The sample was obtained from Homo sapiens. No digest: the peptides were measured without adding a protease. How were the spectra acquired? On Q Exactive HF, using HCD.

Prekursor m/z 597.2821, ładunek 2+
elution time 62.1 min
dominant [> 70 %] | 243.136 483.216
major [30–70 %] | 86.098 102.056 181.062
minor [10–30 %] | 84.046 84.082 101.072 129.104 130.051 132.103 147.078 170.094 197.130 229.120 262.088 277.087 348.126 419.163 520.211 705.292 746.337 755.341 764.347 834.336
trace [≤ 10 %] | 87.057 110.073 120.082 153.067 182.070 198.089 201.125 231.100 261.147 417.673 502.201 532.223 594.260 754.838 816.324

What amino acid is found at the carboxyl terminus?
Leucine or isoleucine (L/I).

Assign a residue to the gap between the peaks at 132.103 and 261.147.
Observed difference: 129.044. Matching residue: glutamate (E). Residue mass: 129.043.

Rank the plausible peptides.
{"M[Oxidation]EAATGQEVEL": "strong, 90%"}

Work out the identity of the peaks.
132.10 [y1]; 261.15 [y2]; 277.09 [b2]; 348.13 [b3]; 419.16 [b4]; 520.21 [b5]; 705.29 [b7]; 834.34 [b8]; 243.14 [y2-H2O]; 502.20 [b5-H2O]; 816.32 [b8-H2O]; 84.05 [imm. E-H2O]; 86.10 [imm. L/I]; 101.07 [imm. Q]; 102.06 [imm. E]

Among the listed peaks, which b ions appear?
b2, b3, b4, b5, b7 and b8.

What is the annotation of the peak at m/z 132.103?
Identity of m/z 132.103: y1 - the last residue (L), charge 1+.

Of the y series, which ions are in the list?
y1 and y2.

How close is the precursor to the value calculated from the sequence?
The theoretical value, m/z 597.2714, yields a relative error of +18.0 ppm.